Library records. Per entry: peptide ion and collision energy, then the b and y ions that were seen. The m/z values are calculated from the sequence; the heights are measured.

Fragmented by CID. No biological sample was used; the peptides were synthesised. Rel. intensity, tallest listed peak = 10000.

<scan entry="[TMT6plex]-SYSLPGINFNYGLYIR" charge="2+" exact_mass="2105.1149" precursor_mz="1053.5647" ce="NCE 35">
<mz>317.20 451.27 480.27 523.28 567.30 621.37 680.38 713.88 777.43 784.44 834.46 898.48 947.54 1061.58 1159.59 1208.65 1272.67 1322.69 1329.69 1426.75 1485.76 1539.83 1542.78 1626.86 1655.86 1789.93 1818.93 1932.01</mz>
<relInt>300 200 1200 100 3601 400 3601 200 200 1700 800 500 1000 300 1600 300 300 400 700 10000 200 700 100 800 200 400 100 300</relInt>
<ion>"b1" "y3" "b2" "y8^2" "b3" "y5" "b4" "y12^2" "b5" "y6" "b6" "y7" "b7" "b8" "y9" "b9" "y10" "b10" "y11" "y12" "b11" "y13" "b12" "y14" "b13" "y15" "b14" "b15"</ion>
</scan>

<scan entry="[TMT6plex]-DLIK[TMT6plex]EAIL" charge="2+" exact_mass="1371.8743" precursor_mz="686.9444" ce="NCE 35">
<mz>345.20 458.28 464.82 514.85 529.34 564.86 571.37 621.40 802.52 915.61 1028.69</mz>
<relInt>9302 600 800 100 3201 7998 500 6899 800 900 10000</relInt>
<ion>"b1" "b2" "b4^2" "y7^2" "b5^2" "b6^2" "b3" "b7^2" "y5" "y6" "y7"</ion>
</scan>

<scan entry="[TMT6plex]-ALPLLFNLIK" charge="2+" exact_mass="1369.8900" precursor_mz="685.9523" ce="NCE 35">
<mz>260.20 301.21 373.28 414.29 430.78 487.32 535.85 624.43 634.39 737.51 747.48 884.58 957.61 998.62 1070.70 1111.71 1224.79</mz>
<relInt>700 1200 600 3601 300 700 300 3899 500 10000 200 2300 3501 4199 700 3501 2300</relInt>
<ion>"y2" "b1" "y3" "b2" "y7^2" "y4" "y9^2" "b4" "y5" "b5" "y6" "b6" "y8" "b7" "y9" "b8" "b9"</ion>
</scan>

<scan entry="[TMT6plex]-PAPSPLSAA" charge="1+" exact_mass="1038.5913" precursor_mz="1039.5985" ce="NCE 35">
<mz>398.26 458.26 495.31 545.29 582.34 642.35 679.40 713.38 792.48 879.51 950.55</mz>
<relInt>6299 1200 300 100 6001 2500 100 200 6699 7202 10000</relInt>
<ion>"b2" "y5" "b3" "y6" "b4" "y7" "b5" "y8" "b6" "b7" "b8"</ion>
</scan>

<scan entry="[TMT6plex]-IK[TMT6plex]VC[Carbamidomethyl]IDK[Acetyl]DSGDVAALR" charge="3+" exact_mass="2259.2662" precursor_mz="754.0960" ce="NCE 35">
<mz>288.20 343.25 351.20 359.24 400.29 430.28 480.31 529.35 536.85 537.28 594.80 644.37 651.34 679.42 700.51 701.39 731.35 736.93 780.45 788.43 799.58 808.96 866.47 903.45 916.01 951.52 959.61 987.04 1043.58 1072.70 1073.56 1187.72 1188.59 1301.67 1461.70 1560.77</mz>
<relInt>200 600 600 300 1200 800 2300 4399 600 800 10000 900 400 2700 1000 1300 200 7798 600 3701 900 500 7202 1500 1300 2600 1700 1700 1700 400 3000 300 900 400 300 100</relInt>
<ion>"y2" "b1" "y7^2" "y3" "b3^2" "y4" "b4^2" "y5" "b5^2" "y10^2" "y11^2" "y6" "y12^2" "b7^2" "b2" "y7" "y13^2" "b8^2" "b9^2" "y8" "b3" "b10^2" "b11^2" "y9" "b12^2" "b13^2" "b4" "b14^2" "b15^2" "b5" "y10" "b6" "y11" "y12" "y13" "y14"</ion>
</scan>

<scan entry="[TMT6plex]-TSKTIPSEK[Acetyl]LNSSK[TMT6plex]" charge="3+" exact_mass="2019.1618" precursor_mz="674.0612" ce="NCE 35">
<mz>273.68 324.20 331.22 376.28 380.74 389.24 418.25 463.31 472.78 474.29 537.31 538.81 546.34 550.34 582.33 622.36 630.85 647.39 664.38 687.40 735.92 737.92 760.48 777.47 779.44 801.97 822.95 845.48 944.56 947.57 1073.60 1243.71 1260.70</mz>
<relInt>100 100 200 2500 800 100 100 2300 300 500 400 100 900 2000 300 4800 10000 2000 3601 300 1801 200 5498 1600 2600 200 900 100 200 400 200 400 1300</relInt>
<ion>"b3^2" "b4^2" "b1" "y1" "b5^2" "y5^2" "b2" "y2" "b7^2" "y6^2" "b8^2" "y7^2" "b3" "y3" "y8^2" "b9^2" "y9^2" "b4" "y4" "y10^2" "b11^2" "y11^2" "b5" "y5" "b12^2" "y12^2" "b13^2" "y13^2" "b7" "y6" "b8" "b9" "y9"</ion>
</scan>

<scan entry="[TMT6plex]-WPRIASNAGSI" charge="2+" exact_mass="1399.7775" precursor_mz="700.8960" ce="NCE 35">
<mz>219.13 276.16 347.19 416.25 427.27 444.75 470.78 493.27 513.30 527.80 548.27 563.32 591.83 619.30 635.35 669.40 732.39 782.49 853.52 888.49 940.56 985.54 1054.60 1125.64 1182.66 1269.69</mz>
<relInt>200 100 300 3601 500 200 1200 600 700 2400 600 2200 5000 300 10000 3501 200 300 800 200 400 9702 600 400 700 300</relInt>
<ion>"y2" "y3" "y4" "b1" "b5^2" "y9^2" "b6^2" "y10^2" "b2" "b7^2" "y6" "b8^2" "b9^2" "y7" "b10^2" "b3" "y8" "b4" "b5" "y9" "b6" "y10" "b7" "b8" "b9" "b10"</ion>
</scan>

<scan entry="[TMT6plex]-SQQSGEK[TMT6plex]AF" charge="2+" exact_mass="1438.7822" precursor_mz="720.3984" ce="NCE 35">
<mz>317.20 445.26 573.32 594.38 602.34 637.86 660.35 723.42 780.45 846.42 867.48 995.54 1123.59</mz>
<relInt>1200 1700 2700 4099 8101 10000 1600 100 2100 4199 3501 1500 1100</relInt>
<ion>"b1" "b2" "b3" "y3" "b7^2" "b8^2" "b4" "y4" "y5" "b6" "y6" "y7" "y8"</ion>
</scan>

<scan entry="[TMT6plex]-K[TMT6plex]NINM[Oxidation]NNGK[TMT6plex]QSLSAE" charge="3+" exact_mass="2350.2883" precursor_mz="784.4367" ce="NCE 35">
<mz>294.22 351.24 407.78 464.80 506.25 538.32 581.82 587.43 595.34 634.30 638.84 652.36 680.87 701.47 712.36 769.38 814.56 859.50 923.53 928.60 967.05 991.56 1023.59 1048.58 1067.11 1075.63 1102.62 1162.63 1189.68 1276.67 1423.70 1537.75</mz>
<relInt>154 461 615 1538 1230 615 308 615 461 308 1077 3845 615 769 10000 1077 769 1384 1077 923 615 769 769 1538 2000 308 308 769 154 461 154 154</relInt>
<ion>"b1^2" "b2^2" "b3^2" "b4^2" "y5" "b5^2" "y9^2" "b1" "b6^2" "y6" "y10^2" "b7^2" "b8^2" "b2" "y11^2" "y12^2" "b3" "b9^2" "b10^2" "b4" "b11^2" "y7" "b12^2" "y8" "b13^2" "b5" "b14^2" "y9" "b6" "y10" "y11" "y12"</ion>
</scan>

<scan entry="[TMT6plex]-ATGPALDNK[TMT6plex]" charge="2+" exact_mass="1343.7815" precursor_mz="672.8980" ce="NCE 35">
<mz>301.21 359.72 376.28 402.26 443.76 459.28 472.27 490.32 522.80 556.33 605.35 627.37 718.43 740.45 789.47 855.48 886.52 943.54 969.52 1044.59</mz>
<relInt>1600 200 2100 1500 700 1500 500 10000 500 500 2100 2100 1000 1300 300 9199 2000 2200 800 2500</relInt>
<ion>"b1" "y4^2" "y1" "b2" "y6^2" "b3" "y7^2" "y2" "y8^2" "b4" "y3" "b5" "y4" "b6" "y5" "b7" "y6" "y7" "b8" "y8"</ion>
</scan>

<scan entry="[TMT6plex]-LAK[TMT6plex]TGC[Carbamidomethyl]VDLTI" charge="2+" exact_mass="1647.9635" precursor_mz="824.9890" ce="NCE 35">
<mz>343.25 414.29 545.33 594.86 652.38 653.87 708.92 759.44 771.55 1188.72 1306.72</mz>
<relInt>200 1200 700 500 10000 200 3999 3999 300 100 200</relInt>
<ion>"b1" "b2" "b6^2" "b7^2" "b8^2" "y10^2" "b9^2" "b10^2" "b3" "b7" "y10"</ion>
</scan>

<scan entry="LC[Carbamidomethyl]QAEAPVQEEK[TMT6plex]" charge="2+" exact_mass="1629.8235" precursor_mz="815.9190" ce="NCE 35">
<mz>602.26 673.30 759.38 762.42 958.54 1029.58</mz>
<relInt>2000 3999 2000 2000 10000 3999</relInt>
<ion>"b5" "b6" "y11^2" "y4" "y6" "y7"</ion>
</scan>

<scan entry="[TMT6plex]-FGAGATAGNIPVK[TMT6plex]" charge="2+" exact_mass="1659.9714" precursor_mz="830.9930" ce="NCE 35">
<mz>376.28 377.24 434.26 475.34 505.30 562.32 572.40 633.36 685.48 734.40 799.52 805.44 856.55 862.46 927.58 976.50 1028.63 1089.59 1099.67 1156.69 1186.64 1227.73 1284.75 1285.71</mz>
<relInt>3000 1000 800 300 1000 1100 10000 1500 1000 2100 2000 1500 1600 600 1200 3701 1200 6099 400 1100 100 400 1000 2000</relInt>
<ion>"y1" "b1" "b2" "y2" "b3" "b4" "y3" "b5" "y4" "b6" "y5" "b7" "y6" "b8" "y7" "b9" "y8" "b10" "y9" "y10" "b11" "y11" "y12" "b12"</ion>
</scan>

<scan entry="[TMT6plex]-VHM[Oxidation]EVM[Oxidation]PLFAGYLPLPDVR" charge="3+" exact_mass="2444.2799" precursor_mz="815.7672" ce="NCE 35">
<mz>274.19 371.69 405.25 421.23 466.30 486.27 494.74 543.27 599.81 673.35 696.40 708.86 729.41 737.38 742.38 802.93 809.49 818.91 841.44 875.45 923.98 972.55 980.52 988.48 990.50 1029.57 1086.56 1100.61 1136.09 1198.62 1247.68 1457.82</mz>
<relInt>900 300 100 600 300 1100 3401 700 4099 4800 9800 5098 1300 4500 200 200 300 2400 800 10000 100 1100 1200 2600 500 3301 700 1899 100 200 1100 400</relInt>
<ion>"y2" "b4^2" "y7^2" "b5^2" "b2" "y4" "b6^2" "b7^2" "b8^2" "b9^2" "y6" "b10^2" "y13^2" "b11^2" "b4" "y14^2" "y7" "b12^2" "b5" "b13^2" "b14^2" "y8" "b15^2" "b6" "y17^2" "y9" "b17^2" "y10" "b18^2" "b8" "y11" "y13"</ion>
</scan>